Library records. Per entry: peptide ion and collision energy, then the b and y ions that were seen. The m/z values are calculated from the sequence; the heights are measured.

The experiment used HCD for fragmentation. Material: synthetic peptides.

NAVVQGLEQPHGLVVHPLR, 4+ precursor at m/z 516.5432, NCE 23
175.12 1 y1
186.09 42 b2
193.13 1 y3 2+
261.66 2 y4 2+
285.16 82 b3
311.20 1 y5 2+
375.56 3 y10 3+
384.22 16 b4
385.26 8 y3
418.25 2 y11 3+
461.26 4 y12 3+
498.96 5 y13 3+
512.28 19 b5
514.31 3 y9 2+
517.96 46 y14 3+
522.31 5 y4
560.65 64 y15 3+
562.84 19 y10 2+
569.30 2 b6
593.67 100 y16 3+
621.38 4 y5
626.70 22 y17 3+
626.87 5 y11 2+
630.35 3 b18 3+
650.37 1 y18 3+
682.39 4 b7
691.39 18 y12 2+
720.45 2 y6
747.93 7 y13 2+
776.44 96 y14 2+
840.47 23 y15 2+
890.00 2 y16 2+
890.56 3 y8
1124.67 2 y10

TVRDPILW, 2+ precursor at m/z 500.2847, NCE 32
201.12 2 b2
205.10 68 y1
236.63 2 b4 2+
285.16 4 b5 2+
318.18 32 y2
341.70 2 b6 2+
357.22 5 b3
398.24 1 b7 2+
472.25 17 b4
569.30 15 b5
682.39 100 b6
795.47 78 b7
799.45 5 y6
898.51 1 y7

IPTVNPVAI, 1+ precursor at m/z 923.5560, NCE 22
211.14 2 b2
302.21 1 y3
312.19 2 b3
399.26 35 y4
411.26 8 b4
513.30 33 y5
525.30 100 b5
612.37 5 y6
622.36 9 b6
713.42 2 y7
721.42 59 b7
792.46 71 b8
810.47 14 y8

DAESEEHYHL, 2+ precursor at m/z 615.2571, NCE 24
132.10 2 y1
187.07 58 b2
269.16 16 y2
316.11 42 b3
403.15 12 b4
414.19 2 y6 2+
432.22 19 y3
457.70 35 y7 2+
522.23 81 y8 2+
532.19 6 b5
549.71 100 b9 2+
557.74 51 y9 2+
569.28 28 y4
661.23 6 b6
698.33 26 y5
798.29 16 b7
827.37 25 y6
914.40 80 y7
961.35 10 b8
1043.44 26 y8
1098.41 5 b9

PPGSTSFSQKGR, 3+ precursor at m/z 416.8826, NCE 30
175.12 14 y1
195.11 1 b2
232.14 19 y2
288.17 10 y5 2+
360.24 29 y3
361.70 6 y6 2+
405.22 7 y7 2+
440.21 2 b5
455.74 9 y8 2+
488.29 19 y4
499.26 17 y9 2+
527.25 13 b6
527.77 44 y10 2+
575.33 39 y5
576.29 100 y11 2+
674.31 5 b7
722.39 18 y6
809.43 22 y7
910.47 12 y8
997.51 9 y9
1054.53 19 y10

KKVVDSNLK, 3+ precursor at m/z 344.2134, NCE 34
129.10 100 b2 2+
147.11 38 y1
228.17 4 b4 2+
257.20 3 b2
260.20 22 y2
356.27 4 b3
374.24 9 y3
461.27 21 y4
576.30 21 y5
675.37 5 y6
774.44 2 y7

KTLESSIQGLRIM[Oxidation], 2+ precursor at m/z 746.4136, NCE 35
166.05 43 y1
230.15 42 b2
279.14 24 y2
343.23 16 b3
435.24 26 y3
472.28 13 b4
548.32 10 y4
559.31 12 b5
605.34 73 y5
607.35 17 b11 2+
646.34 9 b6
733.40 71 y6
759.42 13 b7
846.49 39 y7
887.48 10 b8
933.52 47 y8
944.50 8 b9
1020.55 100 y9
1149.59 58 y10
1262.68 46 y11
1363.72 35 y12

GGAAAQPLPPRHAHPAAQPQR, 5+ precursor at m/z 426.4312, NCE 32
115.05 9 b2
175.12 26 y1
186.09 38 b3
200.62 9 y3 2+
257.12 47 b4
300.17 25 y5 2+
303.18 13 y2
328.16 49 b5
384.21 52 y7 2+
400.23 63 y3
456.22 17 b6
488.26 85 y9 2+
488.26 85 y13 3+
558.31 15 y15 3+
599.33 26 y5
670.36 19 y6
683.37 20 y12 2+
731.89 100 y13 2+
767.42 44 y7
788.43 9 y14 2+

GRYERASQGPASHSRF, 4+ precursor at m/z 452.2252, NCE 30
166.09 1 y1
214.13 1 b2
273.64 23 y4 2+
274.14 6 b7 3+
316.83 1 b8 3+
317.16 12 y5 2+
322.19 1 y2
331.67 3 b5 2+
335.83 3 b9 3+
368.18 1 b10 3+
377.19 1 b3
391.86 1 b11 3+
401.20 4 y7 2+
409.22 34 y3
410.71 4 b7 2+
420.87 2 b12 3+
429.71 4 y8 2+
434.22 2 y12 3+
466.56 1 b13 3+
474.74 8 b8 2+
477.24 1 y13 3+
503.25 100 b9 2+
506.24 2 b4
531.59 4 y14 3+
537.26 1 y10 2+
546.28 23 y4
551.77 3 b10 2+
587.29 30 b11 2+
630.81 26 b12 2+
633.31 21 y5
704.35 9 y6
801.40 1 y7
858.42 1 y8

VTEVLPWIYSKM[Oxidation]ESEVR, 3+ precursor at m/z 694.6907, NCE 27
175.12 3 y1
201.12 25 b2
274.19 7 y2
330.17 24 b3
383.67 1 y6 2+
403.23 1 y3
429.23 9 b4
447.72 1 y7 2+
490.26 2 y4
491.24 1 y8 2+
542.32 3 b5
572.77 3 y9 2+
619.30 2 y5
629.31 5 y10 2+
722.35 6 y11 2+
766.34 3 y6
770.88 100 y12 2+
827.42 34 y13 2+
876.95 21 y14 2+
894.43 2 y7
941.47 37 y15 2+
981.47 6 y8
992.00 15 y16 2+
1144.53 11 y9
1257.61 5 y10
1443.69 2 y11
1540.75 5 y12

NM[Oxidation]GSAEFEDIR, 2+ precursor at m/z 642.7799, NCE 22
175.12 10 y1
262.09 64 b2
288.20 38 y2
319.11 6 b3
403.23 9 y3
406.14 15 b4
477.18 4 b5
532.27 14 y4
585.76 17 y10 2+
606.22 8 b6
679.34 30 y5
753.29 2 b7
808.38 29 y6
879.42 29 y7
966.45 17 y8
997.36 18 b9
1023.47 100 y9